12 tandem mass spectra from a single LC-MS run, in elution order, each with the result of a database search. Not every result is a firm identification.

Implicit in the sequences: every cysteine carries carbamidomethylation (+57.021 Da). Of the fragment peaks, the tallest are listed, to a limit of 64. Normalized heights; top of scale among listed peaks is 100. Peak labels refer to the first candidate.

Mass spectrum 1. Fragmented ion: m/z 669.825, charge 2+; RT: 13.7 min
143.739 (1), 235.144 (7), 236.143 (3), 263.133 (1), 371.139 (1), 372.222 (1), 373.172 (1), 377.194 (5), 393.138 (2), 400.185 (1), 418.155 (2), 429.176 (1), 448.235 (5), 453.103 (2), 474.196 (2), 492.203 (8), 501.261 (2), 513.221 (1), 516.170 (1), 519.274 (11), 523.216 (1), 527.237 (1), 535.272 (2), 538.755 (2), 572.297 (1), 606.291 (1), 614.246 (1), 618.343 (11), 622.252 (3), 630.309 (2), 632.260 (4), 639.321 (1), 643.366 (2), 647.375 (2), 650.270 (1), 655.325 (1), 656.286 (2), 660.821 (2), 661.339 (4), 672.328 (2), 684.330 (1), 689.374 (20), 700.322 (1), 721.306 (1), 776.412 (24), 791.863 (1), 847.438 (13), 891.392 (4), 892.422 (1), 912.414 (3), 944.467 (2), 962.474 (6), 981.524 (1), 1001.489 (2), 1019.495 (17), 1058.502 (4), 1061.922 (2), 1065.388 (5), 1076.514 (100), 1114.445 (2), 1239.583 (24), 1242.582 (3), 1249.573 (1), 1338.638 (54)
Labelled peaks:
1076.514  y12
1338.638  p
1239.583  y13
776.412  y8
689.374  y7
1019.495  y11
847.438  y9
618.343  y6
519.274  y5
492.203  b5
235.144  a2
962.474  y10
377.194  y3
448.235  y4
1058.502  y12-H2O
632.260  b7-H2O
944.467  y10-H2O
538.755  y12++
474.196  b5-H2O
393.138  internal-YGGD
1001.489  y11-H2O
501.261  y5-H2O
660.821  p-H2O++
721.306  b8
650.270  b7
263.133  b2
Possible peptides:
1. VYGGDASAVAATEK | 99%
Modified residues: none; Explained intensity: 82%; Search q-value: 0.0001

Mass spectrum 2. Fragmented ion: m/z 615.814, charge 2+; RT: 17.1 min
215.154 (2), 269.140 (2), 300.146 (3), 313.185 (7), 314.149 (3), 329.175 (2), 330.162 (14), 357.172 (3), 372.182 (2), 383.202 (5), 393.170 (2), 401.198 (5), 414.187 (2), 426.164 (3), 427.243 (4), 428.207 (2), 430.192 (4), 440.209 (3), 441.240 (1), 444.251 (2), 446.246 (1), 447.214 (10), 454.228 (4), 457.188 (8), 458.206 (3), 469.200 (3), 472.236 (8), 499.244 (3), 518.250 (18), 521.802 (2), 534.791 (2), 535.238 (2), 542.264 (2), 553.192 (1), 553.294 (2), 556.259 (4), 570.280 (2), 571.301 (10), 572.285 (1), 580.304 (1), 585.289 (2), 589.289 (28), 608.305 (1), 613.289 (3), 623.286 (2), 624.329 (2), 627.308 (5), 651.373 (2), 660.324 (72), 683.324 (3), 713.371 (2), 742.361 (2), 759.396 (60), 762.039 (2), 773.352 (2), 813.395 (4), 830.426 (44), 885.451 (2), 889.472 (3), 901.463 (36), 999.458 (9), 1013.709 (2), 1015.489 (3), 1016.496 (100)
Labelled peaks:
1016.496  y11
660.324  y7
759.396  y8
830.426  y9
901.463  y10
589.289  y6
518.250  y5
330.162  b3
447.214  y4
571.301  b6
999.458  y11-NH3
472.236  b5
313.185  internal-AAVA
401.198  b4
813.395  y9-NH3
430.192  y4-NH3
454.228  b5-H2O
357.172  internal-DAAV
713.371  b8
553.294  b6-H2O
742.361  y8-NH3
624.329  b7-H2O
Possible peptides:
1. TLDAAVAAAQN[+0.9840]GK | 98%
Modified residues: deamidation on N11; Explained intensity: 81%

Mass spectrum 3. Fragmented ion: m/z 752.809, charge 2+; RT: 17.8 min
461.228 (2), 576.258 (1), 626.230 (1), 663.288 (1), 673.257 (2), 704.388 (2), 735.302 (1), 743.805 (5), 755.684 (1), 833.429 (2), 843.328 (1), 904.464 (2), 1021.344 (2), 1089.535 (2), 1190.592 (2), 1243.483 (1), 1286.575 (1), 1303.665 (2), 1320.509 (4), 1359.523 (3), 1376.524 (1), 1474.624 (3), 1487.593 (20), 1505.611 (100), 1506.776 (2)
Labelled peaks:
743.805  p-H2O++
1320.509  y12
461.228  y4
663.288  y6
576.258  y5
1243.483  b12
Possible peptides:
1. AIAEVYAASDAQDK + an iron(III) ion in place of three protons (+52.911 Da) (site open) | 40%
2. something unlisted | 60%

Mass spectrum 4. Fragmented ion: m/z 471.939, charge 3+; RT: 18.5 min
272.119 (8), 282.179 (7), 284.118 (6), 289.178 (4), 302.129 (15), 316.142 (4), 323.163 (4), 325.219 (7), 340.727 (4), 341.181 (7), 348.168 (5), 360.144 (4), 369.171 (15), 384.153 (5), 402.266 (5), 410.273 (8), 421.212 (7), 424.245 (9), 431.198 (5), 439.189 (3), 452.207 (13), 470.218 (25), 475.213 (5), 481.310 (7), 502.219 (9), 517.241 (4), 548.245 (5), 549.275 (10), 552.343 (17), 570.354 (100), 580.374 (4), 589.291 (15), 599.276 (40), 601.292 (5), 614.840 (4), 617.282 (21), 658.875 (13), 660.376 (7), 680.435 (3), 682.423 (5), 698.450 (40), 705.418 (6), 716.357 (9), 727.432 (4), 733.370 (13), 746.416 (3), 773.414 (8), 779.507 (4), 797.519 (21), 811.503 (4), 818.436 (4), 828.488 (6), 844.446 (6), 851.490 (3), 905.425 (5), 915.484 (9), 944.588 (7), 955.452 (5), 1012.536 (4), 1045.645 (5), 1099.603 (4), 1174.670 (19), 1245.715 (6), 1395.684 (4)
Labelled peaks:
570.354  y6
698.450  y7
599.276  b6-H2O
470.218  b5
617.282  b6
797.519  y8
1174.670  y11
302.129  internal-AET
369.171  b4
589.291  a6
658.875  y13++
452.207  b5-H2O
716.357  b7
410.273  internal-KPAI
272.119  internal-AAE
944.588  y9
341.181  a4
282.179  internal-PAI
325.219  internal-VKP
844.446  b8
1245.715  y12
1045.645  y10
402.266  y4
1012.536  b10
614.840  y12-NH3++
Possible peptides:
1. PAAETFVKPAIAAK | 99%
Modified residues: none; Explained intensity: 65%; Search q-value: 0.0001

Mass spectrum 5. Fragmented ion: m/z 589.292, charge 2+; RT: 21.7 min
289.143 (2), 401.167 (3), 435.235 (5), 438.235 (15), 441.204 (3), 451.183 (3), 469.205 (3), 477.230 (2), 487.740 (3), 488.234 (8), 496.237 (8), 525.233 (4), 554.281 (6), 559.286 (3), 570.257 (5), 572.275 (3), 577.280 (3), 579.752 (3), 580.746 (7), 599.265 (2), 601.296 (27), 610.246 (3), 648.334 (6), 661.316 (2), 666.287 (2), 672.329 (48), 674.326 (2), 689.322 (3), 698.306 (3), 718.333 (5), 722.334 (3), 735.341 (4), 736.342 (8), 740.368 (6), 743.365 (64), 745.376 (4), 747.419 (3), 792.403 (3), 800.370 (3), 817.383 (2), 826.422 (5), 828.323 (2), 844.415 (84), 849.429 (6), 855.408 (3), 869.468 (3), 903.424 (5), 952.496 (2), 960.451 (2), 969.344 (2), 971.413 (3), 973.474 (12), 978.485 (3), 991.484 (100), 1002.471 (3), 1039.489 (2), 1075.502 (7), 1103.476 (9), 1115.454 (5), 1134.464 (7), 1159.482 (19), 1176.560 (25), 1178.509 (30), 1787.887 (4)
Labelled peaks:
991.484  y8
844.415  y7
743.365  y6
672.329  y5
601.296  y4
438.235  y3
973.474  y8-H2O
740.368  b7
826.422  y7-H2O
903.424  b8
559.286  b6-H2O
469.205  internal-AAYY
487.740  y8-NH3++
Possible peptides:
1. SVFTAAYYQK | 99%
Modified residues: none; Explained intensity: 59%; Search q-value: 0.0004

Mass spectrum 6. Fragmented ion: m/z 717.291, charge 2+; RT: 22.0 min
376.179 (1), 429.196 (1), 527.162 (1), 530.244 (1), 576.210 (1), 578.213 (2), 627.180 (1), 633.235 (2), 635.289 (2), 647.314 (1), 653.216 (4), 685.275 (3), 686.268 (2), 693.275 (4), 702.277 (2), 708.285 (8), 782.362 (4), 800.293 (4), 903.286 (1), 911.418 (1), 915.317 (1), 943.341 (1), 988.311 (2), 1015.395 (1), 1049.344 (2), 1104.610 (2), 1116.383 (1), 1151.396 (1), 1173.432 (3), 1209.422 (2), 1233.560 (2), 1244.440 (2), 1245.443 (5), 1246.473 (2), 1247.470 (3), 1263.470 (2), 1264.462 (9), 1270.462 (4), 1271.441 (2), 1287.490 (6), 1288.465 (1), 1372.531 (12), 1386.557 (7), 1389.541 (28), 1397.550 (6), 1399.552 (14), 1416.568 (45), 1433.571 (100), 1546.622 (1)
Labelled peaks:
1433.571  p
708.285  p-H2O++
1287.490  b12
1245.443  y11-H2O
782.362  y7
1270.462  b12-NH3
1263.470  y11
635.289  y6
911.418  y8
376.179  y3
Possible peptides:
1. AVLGEEFSTANDK plus an iron(III) ion in place of three protons (+52.911 Da), site not determined | 40%
2. something unlisted | 60%

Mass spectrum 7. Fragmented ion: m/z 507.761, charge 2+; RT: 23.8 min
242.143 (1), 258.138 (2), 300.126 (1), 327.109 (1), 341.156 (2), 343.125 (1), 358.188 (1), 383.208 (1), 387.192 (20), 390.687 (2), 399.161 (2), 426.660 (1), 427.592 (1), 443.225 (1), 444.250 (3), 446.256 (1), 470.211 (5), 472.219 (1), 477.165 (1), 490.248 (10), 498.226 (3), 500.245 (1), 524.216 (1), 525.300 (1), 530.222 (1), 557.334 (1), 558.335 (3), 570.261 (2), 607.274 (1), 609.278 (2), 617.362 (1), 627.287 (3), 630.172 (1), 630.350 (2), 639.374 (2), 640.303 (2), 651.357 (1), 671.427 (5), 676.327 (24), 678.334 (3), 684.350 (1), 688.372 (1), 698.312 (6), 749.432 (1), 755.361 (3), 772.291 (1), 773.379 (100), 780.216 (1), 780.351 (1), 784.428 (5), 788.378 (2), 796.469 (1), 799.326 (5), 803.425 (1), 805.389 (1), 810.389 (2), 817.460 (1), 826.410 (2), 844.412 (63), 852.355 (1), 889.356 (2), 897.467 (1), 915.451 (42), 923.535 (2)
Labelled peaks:
773.379  y6
844.412  y7
915.451  y8
676.327  y5
387.192  y6++
490.248  y4
755.361  y6-H2O
399.161  internal-PWD
826.410  y7-H2O
640.303  b6
530.222  internal-WDVE
Possible peptides:
1. VAAPWDVEK | 99%
Modified residues: none; Explained intensity: 73%; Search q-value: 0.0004

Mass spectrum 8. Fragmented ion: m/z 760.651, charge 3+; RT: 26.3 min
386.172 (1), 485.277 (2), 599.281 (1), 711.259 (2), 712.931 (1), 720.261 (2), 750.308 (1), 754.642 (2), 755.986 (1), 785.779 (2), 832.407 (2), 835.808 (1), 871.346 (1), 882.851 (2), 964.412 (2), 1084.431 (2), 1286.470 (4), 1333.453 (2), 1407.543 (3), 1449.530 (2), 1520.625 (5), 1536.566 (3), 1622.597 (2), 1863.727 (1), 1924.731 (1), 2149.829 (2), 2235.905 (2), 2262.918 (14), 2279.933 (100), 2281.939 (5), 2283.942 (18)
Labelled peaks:
832.407  y8
754.642  p-H2O+++
1622.597  b14
2149.829  y19-NH3
750.308  y13-NH3++
Possible peptides:
1. LGDNVLVMCETYSSDGKPNK with an iron(III) ion in place of three protons (+52.911 Da); the site is not settled | 40%
2. something unlisted | 60%

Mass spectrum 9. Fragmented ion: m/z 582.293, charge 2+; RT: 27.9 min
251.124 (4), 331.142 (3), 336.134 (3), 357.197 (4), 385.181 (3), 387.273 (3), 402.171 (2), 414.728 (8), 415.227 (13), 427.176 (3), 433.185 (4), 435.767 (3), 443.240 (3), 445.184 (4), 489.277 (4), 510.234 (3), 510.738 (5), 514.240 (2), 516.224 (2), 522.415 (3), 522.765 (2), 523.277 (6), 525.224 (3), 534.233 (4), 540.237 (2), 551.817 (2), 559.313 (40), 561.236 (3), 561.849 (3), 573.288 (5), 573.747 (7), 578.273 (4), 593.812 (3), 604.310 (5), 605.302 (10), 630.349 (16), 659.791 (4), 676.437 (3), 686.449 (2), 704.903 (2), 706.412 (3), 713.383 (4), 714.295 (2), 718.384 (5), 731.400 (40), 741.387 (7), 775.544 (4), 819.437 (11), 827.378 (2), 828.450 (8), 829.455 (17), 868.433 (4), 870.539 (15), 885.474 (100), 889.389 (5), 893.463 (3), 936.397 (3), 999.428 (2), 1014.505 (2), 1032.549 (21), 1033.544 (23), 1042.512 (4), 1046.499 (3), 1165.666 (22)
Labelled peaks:
885.474  y9
731.400  y7
559.313  y5
1033.544  y10 iso1
1032.549  y10
630.349  y6
828.450  y8
414.728  y8++
573.288  p-H2O++
713.383  y7-H2O
433.185  b4
251.124  a2
534.233  b5
357.197  y7-H2O++
868.433  y9-NH3
443.240  y9++
336.134  b3
387.273  y3
516.224  b5-H2O
Possible peptides:
1. MFGPTAGDLVR | 99%
Modified residues: none; Explained intensity: 57%; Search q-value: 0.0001

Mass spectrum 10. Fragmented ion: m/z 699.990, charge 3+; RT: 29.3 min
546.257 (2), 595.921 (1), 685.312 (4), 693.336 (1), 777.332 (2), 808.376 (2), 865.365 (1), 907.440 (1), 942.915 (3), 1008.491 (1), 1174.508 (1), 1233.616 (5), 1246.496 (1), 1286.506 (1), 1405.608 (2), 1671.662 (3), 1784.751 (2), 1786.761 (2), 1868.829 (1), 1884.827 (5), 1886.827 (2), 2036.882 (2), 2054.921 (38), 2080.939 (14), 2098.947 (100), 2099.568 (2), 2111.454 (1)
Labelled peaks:
1233.616  y10
1671.662  y13
1784.751  y14
808.376  y6
1405.608  b12
1174.508  b10-NH3
693.336  y5
907.440  y7
1008.491  y8
865.365  b7
Possible peptides:
1. LTVLQEQPQTVDFAHYR plus an iron(III) ion in place of three protons (+52.911 Da), site not determined | 40%
2. something unlisted | 60%

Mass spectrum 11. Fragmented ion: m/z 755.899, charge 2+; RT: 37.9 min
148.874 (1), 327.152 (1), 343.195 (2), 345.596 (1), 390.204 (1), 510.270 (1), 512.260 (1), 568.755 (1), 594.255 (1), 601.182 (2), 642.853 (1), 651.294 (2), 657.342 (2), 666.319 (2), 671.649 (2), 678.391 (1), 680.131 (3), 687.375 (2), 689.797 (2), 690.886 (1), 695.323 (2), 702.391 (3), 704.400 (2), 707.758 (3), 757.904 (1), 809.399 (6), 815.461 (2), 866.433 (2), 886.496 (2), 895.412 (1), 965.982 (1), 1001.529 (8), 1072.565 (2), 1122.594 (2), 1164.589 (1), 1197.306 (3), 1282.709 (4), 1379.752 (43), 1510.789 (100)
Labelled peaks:
1510.789  p
1379.752  y15
1001.529  y11
1282.709  y14
702.391  y8
815.461  y9
886.496  y10
866.433  b9
1072.565  y12
390.204  y4
510.270  b5
Possible peptides:
1. MPPLADALGAAIGASR | 99%
Modified residues: none; Explained intensity: 77%; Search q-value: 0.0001

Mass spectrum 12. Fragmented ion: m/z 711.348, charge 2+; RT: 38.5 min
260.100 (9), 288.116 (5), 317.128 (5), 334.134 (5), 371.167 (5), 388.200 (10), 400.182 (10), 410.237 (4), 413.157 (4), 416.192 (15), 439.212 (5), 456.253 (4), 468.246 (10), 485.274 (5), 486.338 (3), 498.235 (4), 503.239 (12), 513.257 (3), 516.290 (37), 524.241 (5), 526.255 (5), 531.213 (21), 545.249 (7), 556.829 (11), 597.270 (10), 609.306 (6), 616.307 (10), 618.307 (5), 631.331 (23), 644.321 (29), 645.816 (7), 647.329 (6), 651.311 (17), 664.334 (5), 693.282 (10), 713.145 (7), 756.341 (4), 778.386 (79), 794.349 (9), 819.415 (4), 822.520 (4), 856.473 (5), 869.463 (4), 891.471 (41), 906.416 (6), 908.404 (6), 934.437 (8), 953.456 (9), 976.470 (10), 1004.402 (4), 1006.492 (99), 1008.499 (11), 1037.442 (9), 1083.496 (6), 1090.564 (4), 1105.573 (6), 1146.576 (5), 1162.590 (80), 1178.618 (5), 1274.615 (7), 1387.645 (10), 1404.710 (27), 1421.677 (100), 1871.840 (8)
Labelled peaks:
1421.677  p
1006.492  y8
1162.590  y10
778.386  y6
891.471  y7
516.290  y4
631.331  y5
531.213  b5
416.192  b4
388.200  a4
597.270  b10++
400.182  internal-QGVD
1037.442  b9
260.100  b2
645.816  y11++
906.416  b8
1105.573  y9
317.128  b3
Possible peptides:
1. MQGVDIFDMRPL | 99%
Modified residues: none; Explained intensity: 62%; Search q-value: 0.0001

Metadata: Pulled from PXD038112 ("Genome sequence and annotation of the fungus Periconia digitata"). The sample was taken from Periconia digitata. Experimental condition: strain: Y3 (CNCM I-4278); material: mycelium. The proteins underwent trypsin digestion. Data were collected on timsTOF Pro.